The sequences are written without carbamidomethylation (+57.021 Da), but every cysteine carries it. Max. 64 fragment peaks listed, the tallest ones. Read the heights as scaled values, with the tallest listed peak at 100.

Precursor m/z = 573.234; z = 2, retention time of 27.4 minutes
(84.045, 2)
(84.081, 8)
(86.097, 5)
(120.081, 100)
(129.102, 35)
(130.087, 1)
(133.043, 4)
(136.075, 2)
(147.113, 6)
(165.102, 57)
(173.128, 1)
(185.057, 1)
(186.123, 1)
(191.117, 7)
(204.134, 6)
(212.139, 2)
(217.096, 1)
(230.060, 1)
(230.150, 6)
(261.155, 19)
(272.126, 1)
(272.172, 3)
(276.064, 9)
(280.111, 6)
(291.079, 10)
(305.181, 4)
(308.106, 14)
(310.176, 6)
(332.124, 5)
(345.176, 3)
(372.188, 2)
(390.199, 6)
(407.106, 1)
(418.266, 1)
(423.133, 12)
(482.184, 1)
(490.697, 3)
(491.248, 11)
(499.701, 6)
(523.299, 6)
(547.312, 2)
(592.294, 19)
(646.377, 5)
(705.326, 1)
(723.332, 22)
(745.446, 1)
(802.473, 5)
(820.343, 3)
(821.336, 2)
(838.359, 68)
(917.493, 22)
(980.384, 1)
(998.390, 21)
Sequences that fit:
- FCDMTTEGGK [99%]
Elemental formula: C46H72N12O18S2
Monoisotopic mass: 1144.4529 Da
Bonds covered: 9 of 9
Measured neutral mass: 1144.453 Da
Order taken from the database: none
Peak identities:
y_1 147.113
y_2 204.134
y_3 261.155
y_4 390.199
y_5 491.248
y_6 592.294
y_7 723.332
y_8 838.359
y_9 998.390
y_9^2 499.701
b_2 308.106
b_3 423.133
y_1-18 129.102
y_1-17 130.087
y_2-18 186.123
y_4-18 372.188
y_7-18 705.326
y_8-18 820.343
y_8-17 821.336
y_9-18 980.384
y_9-18^2 490.697
a_2 280.111
int CD 276.064
int CDM 407.106
immonium E-18 84.045
immonium K-17 84.081
immonium F 120.081
immonium C(cam) 133.043

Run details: Sampled organism(s): Homo sapiens. Recorded for this sample: material: lung tissue; clinical group: lung adenocarcinoma tumor; method: nanoLC-MS/MS, Q Exactive Plus, data-dependent, label-free. Fragment ions were generated by HCD.